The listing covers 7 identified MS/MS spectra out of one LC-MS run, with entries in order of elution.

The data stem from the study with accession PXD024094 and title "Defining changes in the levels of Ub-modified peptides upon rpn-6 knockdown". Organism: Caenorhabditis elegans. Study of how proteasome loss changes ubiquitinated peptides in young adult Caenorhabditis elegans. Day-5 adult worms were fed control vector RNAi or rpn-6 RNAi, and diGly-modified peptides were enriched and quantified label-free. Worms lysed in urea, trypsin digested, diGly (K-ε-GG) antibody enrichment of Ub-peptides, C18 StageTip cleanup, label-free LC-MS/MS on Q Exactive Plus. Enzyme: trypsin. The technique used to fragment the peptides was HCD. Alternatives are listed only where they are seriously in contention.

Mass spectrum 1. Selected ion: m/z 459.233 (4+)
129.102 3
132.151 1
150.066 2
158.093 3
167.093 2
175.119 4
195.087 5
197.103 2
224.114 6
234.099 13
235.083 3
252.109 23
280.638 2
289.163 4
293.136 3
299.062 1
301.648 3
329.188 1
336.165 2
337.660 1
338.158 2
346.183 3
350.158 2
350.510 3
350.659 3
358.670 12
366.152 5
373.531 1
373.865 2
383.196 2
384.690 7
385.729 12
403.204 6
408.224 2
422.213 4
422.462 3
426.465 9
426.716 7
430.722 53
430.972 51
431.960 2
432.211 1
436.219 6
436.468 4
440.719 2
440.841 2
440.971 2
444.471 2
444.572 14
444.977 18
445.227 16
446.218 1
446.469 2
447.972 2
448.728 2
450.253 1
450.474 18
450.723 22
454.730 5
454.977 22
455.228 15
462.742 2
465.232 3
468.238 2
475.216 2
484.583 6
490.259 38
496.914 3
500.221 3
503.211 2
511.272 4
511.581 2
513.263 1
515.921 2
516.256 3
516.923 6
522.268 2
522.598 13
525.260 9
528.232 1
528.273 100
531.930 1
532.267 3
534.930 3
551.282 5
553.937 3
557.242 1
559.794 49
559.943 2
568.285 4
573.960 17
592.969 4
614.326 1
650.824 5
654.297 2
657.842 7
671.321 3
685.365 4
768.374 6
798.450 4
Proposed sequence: GGHNHGRPPRPPGNGGGGR, probability 99%
Modified residues: none
Bonds covered: 15 of 18
Assigned peaks:
528.273	y16^3
430.722	y17^4
430.972	y17^4 iso1
559.794	y12^2
490.259	y15^3
252.109	b3
454.977	p-17^4
444.977	y18^4
573.960	y17^3
445.227	y18^4 iso1
455.228	p-17^4 iso1
444.572	y14^3
234.099	b3-18
358.670	b7^2
525.260	b10-17^2
384.690	y9^2
657.842	y14-17^2
224.114	a3
403.204	y5
768.374	y9
650.824	b13-17^2
195.087	GH internal
366.152	b4
454.730	p-18^4
551.282	y12-17^2
511.272	y11^2
175.119	y1
592.969	y18^3
289.163	y3
346.183	y4
516.256	b16^3 iso1
671.321	y8
465.232	NHGR internal
553.937	b18^3
496.914	b15^3
158.093	y1-17
500.221	y6-17
534.930	b17^3
338.158	a4
654.297	y8-17
167.093	GH-28 internal
503.211	b5
350.158	b7-17^2
515.921	b16^3
336.165	y8^2
475.216	a5
462.742	y10^2
373.531	y12^3
557.242	y7-17

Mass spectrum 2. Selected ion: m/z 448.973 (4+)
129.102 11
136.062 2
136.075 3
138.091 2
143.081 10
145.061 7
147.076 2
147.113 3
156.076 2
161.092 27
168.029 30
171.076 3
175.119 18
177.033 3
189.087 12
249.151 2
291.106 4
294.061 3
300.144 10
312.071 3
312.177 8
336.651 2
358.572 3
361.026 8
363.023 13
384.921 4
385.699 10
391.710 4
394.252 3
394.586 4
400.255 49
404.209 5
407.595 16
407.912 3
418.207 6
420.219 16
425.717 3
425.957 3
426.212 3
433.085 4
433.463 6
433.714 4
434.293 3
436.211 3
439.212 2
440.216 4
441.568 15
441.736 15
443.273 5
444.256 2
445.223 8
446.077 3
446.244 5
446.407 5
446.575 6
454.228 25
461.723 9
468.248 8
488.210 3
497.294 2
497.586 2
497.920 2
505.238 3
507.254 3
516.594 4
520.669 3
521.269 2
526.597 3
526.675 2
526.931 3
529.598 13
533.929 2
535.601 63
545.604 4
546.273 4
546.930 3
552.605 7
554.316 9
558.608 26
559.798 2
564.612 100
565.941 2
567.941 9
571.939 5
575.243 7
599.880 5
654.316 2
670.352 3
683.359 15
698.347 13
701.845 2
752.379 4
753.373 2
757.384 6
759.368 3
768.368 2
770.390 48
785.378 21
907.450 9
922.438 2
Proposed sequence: TSSDREPLHSEK[+114.0429]HR, probability 99%
Modified residues: a diglycine remnant of ubiquitin on K12
Bonds covered: 9 of 13
Organism: Caenorhabditis elegans
Assigned peaks:
564.612	y13^3
535.601	y12^3
770.390	y5
161.092	a2
454.228	y6^2
175.119	y1
683.359	y4
189.087	b2
385.699	y5^2
554.316	y3
907.450	y6
445.223	y6-18^2
312.177	y2
468.248	y10^3
752.379	y5-18
488.210	SDRE internal
171.076	b2-18

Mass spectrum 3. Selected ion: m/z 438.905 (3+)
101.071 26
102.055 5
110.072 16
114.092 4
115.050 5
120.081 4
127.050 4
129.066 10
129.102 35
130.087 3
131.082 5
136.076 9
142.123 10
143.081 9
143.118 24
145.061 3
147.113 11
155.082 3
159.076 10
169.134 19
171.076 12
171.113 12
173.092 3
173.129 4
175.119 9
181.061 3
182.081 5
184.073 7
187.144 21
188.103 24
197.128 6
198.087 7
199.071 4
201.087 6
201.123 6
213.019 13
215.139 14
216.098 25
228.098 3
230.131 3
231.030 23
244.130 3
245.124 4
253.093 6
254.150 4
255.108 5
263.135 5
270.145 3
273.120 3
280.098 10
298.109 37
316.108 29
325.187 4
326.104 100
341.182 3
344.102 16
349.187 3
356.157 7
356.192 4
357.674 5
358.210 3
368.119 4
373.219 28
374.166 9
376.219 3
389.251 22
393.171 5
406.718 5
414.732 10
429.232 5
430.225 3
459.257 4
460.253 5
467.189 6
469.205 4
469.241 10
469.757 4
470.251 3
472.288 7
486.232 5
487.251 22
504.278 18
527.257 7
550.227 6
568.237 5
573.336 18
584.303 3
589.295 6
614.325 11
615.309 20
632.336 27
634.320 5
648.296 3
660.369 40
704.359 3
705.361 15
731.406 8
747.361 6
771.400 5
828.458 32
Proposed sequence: ITGSQPVQDK[+114.0429]K, probability 99%
Modified residues: a diglycine remnant of ubiquitin on K10
Bonds covered: 7 of 10
Organism: Caenorhabditis elegans
Assigned peaks:
129.102	y1-18
828.458	y6
632.336	y4
101.071	immonium Q
487.251	b5
389.251	y2
187.144	a2
615.309	y4-17
504.278	y3
215.139	b2
147.113	y1
614.325	y4-18
414.732	y6^2
469.241	b5-18
374.166	TGSQ internal
731.406	y5
197.128	b2-18
486.232	QDK[+114.0429] internal
255.108	GSQ-18 internal
469.757	y7-18^2
459.257	a5
254.150	b3-18
325.187	QPV internal
470.251	y7-17^2
584.303	b6
273.120	GSQ internal
130.087	y1-17
244.130	y3-17^2
341.182	b4-18

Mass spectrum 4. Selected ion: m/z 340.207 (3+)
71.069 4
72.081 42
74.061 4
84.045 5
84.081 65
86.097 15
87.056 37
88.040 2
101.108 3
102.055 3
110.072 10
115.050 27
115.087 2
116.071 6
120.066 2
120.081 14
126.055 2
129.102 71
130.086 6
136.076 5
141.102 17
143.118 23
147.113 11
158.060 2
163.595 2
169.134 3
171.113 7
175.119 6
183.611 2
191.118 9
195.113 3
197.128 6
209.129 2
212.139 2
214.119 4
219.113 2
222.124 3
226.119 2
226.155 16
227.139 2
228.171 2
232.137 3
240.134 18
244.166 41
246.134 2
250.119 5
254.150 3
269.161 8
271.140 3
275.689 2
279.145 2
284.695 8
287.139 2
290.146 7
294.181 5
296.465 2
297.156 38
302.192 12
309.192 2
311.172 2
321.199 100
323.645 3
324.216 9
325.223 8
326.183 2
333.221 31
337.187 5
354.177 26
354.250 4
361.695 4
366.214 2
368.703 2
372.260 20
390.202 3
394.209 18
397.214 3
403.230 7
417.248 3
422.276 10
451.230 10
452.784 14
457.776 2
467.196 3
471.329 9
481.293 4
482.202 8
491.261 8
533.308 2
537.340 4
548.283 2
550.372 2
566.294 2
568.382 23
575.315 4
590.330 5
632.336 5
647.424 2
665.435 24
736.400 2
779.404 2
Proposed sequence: [-17.0265]-QK[+114.0429]PPVKPK, probability 99%
Modified residues: cyclisation to pyroglutamate on the N-terminus and a diglycine remnant of ubiquitin on K2
Bonds covered: 6 of 7
Organism: Caenorhabditis elegans
Assigned peaks:
129.102	y1-18
84.081	immonium K-17
72.081	immonium V
244.166	y2
333.221	y6^2
354.177	b2
665.435	y6
568.382	y5
372.260	y3
226.155	y2-18
147.113	y1
422.276	PPVK internal
451.230	b3
471.329	y4
325.223	PVK internal
284.695	y5^2
130.086	y1-17
84.045	a1
294.181	PPV internal
74.061	y1^2
354.250	y3-18
101.108	immonium K
227.139	y2-17
326.183	a2
548.283	b4
226.119	b3^2

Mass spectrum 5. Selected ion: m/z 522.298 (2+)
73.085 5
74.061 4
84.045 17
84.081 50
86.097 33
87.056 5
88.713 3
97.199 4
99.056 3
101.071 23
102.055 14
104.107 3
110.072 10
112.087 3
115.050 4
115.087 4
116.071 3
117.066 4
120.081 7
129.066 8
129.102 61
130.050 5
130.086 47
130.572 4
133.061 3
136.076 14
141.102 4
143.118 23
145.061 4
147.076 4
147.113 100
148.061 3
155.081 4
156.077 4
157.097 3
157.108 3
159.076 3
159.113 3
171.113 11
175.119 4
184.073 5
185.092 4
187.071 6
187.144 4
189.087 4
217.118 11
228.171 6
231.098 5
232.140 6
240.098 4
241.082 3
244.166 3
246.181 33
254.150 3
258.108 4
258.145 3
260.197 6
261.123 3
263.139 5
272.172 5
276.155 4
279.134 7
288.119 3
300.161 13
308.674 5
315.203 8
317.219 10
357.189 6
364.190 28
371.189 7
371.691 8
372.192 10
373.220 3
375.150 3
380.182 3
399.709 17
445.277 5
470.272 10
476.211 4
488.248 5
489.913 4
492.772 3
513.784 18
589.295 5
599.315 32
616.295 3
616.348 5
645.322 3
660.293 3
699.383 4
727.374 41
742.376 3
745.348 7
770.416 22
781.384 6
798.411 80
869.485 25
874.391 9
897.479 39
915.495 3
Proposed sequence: RAELEQAVK, probability 98%
Modified residues: none
Bonds covered: 6 of 8
Organism: Caenorhabditis elegans
Assigned peaks:
147.113	y1
798.411	b7
129.102	y1-18
84.081	immonium K-17
130.086	y1-17
727.374	b6
897.479	b8
246.181	y2
86.097	immonium L/I
599.315	b5
364.190	b6^2
869.485	a8
101.071	immonium Q
143.118	AV-28 internal
770.416	a7
513.784	p-17^2
399.709	b7^2
84.045	immonium E-18
102.055	immonium E
300.161	b5^2
171.113	AV internal
470.272	b4
317.219	y3
357.189	b3
228.171	y2-18
781.384	b7-17
445.277	y4
258.108	EQ internal
699.383	a6
240.098	EQ-18 internal
112.087	immonium R-17

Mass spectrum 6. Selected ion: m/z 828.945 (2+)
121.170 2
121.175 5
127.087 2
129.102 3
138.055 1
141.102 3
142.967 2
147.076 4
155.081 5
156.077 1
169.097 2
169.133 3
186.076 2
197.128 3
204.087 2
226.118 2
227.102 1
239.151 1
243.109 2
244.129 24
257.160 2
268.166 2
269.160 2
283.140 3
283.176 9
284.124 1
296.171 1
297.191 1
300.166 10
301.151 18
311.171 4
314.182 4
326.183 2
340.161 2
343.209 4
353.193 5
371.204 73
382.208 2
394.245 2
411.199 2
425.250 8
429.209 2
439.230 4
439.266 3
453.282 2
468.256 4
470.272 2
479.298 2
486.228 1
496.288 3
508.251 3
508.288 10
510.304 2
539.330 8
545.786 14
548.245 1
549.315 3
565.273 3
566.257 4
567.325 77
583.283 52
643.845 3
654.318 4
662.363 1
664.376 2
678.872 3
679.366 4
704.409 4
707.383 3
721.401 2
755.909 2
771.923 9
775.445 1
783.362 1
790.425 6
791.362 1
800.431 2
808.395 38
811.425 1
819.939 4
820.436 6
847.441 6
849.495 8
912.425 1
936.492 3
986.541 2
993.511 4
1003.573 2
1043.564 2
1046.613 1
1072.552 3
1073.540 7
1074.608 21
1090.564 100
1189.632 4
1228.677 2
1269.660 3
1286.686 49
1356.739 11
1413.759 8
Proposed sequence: K[+114.0429]GAPVPGKPGAPGQGPQ, probability 99%
Modified residues: a diglycine remnant of ubiquitin on K1
Bonds covered: 14 of 16
Organism: Caenorhabditis elegans
Assigned peaks:
1090.564	y12
567.325	b5
371.204	b3
583.283	y6
1286.686	y14
808.395	y9
244.129	y2
1074.608	b11
301.151	y3
545.786	y12^2
1356.739	b14
508.288	PGKPGA internal
300.166	b2
283.176	PGK internal
849.495	b8
1413.759	b15
539.330	a5
425.250	b8^2
1073.540	y12-17
820.436	p-17^2
353.193	b3-18
155.081	PG internal
993.511	y11
147.076	y1
1189.632	y13
679.366	y15^2
468.256	b4
654.318	y7
343.209	a3
819.939	p-18^2
566.257	y6-17
643.845	y14^2
169.133	PV-28 internal
936.492	y10
1269.660	y14-17
549.315	b5-18
283.140	b2-17
678.872	b14^2
141.102	AP-28 internal
197.128	PV internal
707.383	b15^2
508.251	PGAPGQ internal
986.541	b10-17
1228.677	b13
721.401	b7
755.909	b16^2
1003.573	b10
429.209	y4
340.161	PGQG internal
243.109	GQG internal
664.376	b6
169.097	AP internal
127.087	PG-28 internal
479.298	PVPGK internal
226.118	y2-18
411.199	y4-18
268.166	APV internal
791.362	y9-17
227.102	y2-17
284.124	y3-17
1046.613	a11
486.228	y5

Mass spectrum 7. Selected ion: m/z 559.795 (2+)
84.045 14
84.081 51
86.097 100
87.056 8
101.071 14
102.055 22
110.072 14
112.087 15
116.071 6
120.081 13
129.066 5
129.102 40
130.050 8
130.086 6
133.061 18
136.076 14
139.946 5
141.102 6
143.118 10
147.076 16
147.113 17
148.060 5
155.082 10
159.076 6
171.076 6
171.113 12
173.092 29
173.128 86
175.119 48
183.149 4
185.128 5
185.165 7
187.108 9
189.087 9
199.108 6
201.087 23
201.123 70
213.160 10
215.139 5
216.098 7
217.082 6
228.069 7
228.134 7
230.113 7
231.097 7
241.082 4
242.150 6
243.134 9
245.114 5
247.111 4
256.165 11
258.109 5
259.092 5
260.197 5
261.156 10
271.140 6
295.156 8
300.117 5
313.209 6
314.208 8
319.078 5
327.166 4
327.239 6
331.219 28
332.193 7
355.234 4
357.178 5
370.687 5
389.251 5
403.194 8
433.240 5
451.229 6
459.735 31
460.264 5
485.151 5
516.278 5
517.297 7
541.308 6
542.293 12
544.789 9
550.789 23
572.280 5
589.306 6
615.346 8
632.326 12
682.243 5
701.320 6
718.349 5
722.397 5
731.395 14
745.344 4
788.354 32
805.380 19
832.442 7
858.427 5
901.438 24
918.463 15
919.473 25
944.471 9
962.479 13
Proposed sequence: SIISEEERR, probability 99%
Modified residues: none
Bonds covered: 8 of 8
Organism: Caenorhabditis elegans
Assigned peaks:
86.097	immonium L/I
173.128	a2
201.123	b2
175.119	y1
459.735	y7^2
331.219	y2
901.438	y7-17
550.789	p-18^2
102.055	immonium E
805.380	y6
918.463	y7
112.087	immonium R-17
84.045	immonium E-18
189.087	SE-28 internal
944.471	b8
295.156	y4^2
314.208	b3
403.194	y6^2
231.097	EE-28 internal
589.306	y4
313.209	y2-18
217.082	SE internal
701.320	y5-17
460.264	y3
572.280	y4-17
516.278	y8^2
259.092	EE internal
718.349	y5
241.082	EE-18 internal